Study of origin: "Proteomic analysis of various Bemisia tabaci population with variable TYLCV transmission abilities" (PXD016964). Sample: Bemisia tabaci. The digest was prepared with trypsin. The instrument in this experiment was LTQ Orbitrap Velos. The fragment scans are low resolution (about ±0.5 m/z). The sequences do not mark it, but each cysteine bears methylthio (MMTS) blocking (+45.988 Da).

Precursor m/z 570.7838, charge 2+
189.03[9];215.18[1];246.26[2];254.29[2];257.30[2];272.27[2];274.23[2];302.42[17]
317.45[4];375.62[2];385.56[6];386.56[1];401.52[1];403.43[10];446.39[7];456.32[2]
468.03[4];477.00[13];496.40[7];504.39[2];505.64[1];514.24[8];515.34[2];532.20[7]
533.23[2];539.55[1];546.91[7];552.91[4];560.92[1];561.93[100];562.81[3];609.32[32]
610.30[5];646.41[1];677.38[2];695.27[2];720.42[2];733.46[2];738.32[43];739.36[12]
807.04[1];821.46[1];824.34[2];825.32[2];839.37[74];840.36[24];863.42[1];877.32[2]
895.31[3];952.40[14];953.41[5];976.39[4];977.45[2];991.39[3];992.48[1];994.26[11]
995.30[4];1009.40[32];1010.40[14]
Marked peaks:
* 446.39 = y4
* 609.32 = y5 +Y
* 738.32 = y6 +E
* 839.37 = y7 +T
* 952.40 = y8 +L
* 477.00 = y8++
* 1009.40 = y9 +G
* 189.03 = b2 +MG
* 403.43 = b4 +LT
* 532.20 = b5 +E
* 824.34 = b7 +YE
* 895.31 = b8 +A
* 994.26 = b9 +V
* 991.39 = y9-H2O
* 496.40 = y9-H2O++
* 514.24 = b5-H2O
* 976.39 = b9-H2O
* 274.23 = a3
* 561.93 = precursor-H2O++
* 515.34 = b5-H2O 13C
* 533.23 = b5 13C
* 610.30 = y5 13C
* 739.36 = y6 13C
* 840.36 = y7 13C
* 953.41 = y8 13C
* 977.45 = b9-H2O 13C
* 995.30 = b9 13C
* 1010.40 = y9 13C
Rank 1: MGLTEYEAVK (confidence 0.99)
Modified residues: none | Calculated mass: 1139.5533 Da | Error: -0.2 ppm | Cleavages seen: 9 of 9 | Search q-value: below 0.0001 | Neutral mass: 1139.553 Da | Residues whose order the peaks leave open: none